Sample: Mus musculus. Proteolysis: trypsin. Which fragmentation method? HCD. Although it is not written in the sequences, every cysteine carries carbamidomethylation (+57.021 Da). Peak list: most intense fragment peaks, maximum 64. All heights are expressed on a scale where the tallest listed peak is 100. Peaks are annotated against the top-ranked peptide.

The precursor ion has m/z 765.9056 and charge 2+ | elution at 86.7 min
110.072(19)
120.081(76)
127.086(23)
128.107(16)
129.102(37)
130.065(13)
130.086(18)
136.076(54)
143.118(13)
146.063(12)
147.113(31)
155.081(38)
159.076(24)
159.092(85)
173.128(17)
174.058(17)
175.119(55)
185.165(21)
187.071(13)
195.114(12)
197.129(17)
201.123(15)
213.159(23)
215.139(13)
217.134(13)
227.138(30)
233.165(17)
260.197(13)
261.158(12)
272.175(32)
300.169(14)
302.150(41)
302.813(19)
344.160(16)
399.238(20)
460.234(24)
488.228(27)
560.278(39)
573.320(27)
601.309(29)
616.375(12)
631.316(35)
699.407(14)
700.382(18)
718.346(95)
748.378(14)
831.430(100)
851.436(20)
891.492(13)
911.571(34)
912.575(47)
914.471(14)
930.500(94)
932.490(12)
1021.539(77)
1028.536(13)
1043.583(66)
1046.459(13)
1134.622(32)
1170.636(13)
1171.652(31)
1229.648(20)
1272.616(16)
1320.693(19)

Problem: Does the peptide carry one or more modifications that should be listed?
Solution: No, none to report.

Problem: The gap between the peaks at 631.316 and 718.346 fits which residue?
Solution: The residue mass of serine (S) is 87.032, which matches the gap of 87.030.

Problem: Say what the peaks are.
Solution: 175.12 (y1), 560.28 (y6), 631.32 (y7), 718.35 (y8), 831.43 (y9), 930.50 (y10), 1043.58 (y11), 155.08 (b2), 302.15 (b3), 488.23 (b4), 601.31 (b5), 700.38 (b6), 127.09 (a2), 460.23 (a4), 573.32 (a5), 159.08 (int SA), 173.13 (int LS-28), 185.17 (int LV-28), 201.12 (int LS), 213.16 (int LV), 272.18 (int WL-28), 300.17 (int WL), 399.24 (int WLV), 120.08 (immonium F), 159.09 (immonium W)

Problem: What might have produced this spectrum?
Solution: GPFWLVLSAGGAAER, high, 99%

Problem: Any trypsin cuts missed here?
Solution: None.

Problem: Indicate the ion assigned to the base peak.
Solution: m/z 831.430 is identified as y9, representing the last 9 residues (LSAGGAAER), charge 1+.

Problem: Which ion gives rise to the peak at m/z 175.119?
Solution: The ion at m/z 175.119 is y1, corresponding to the last residue (R), charge 1+.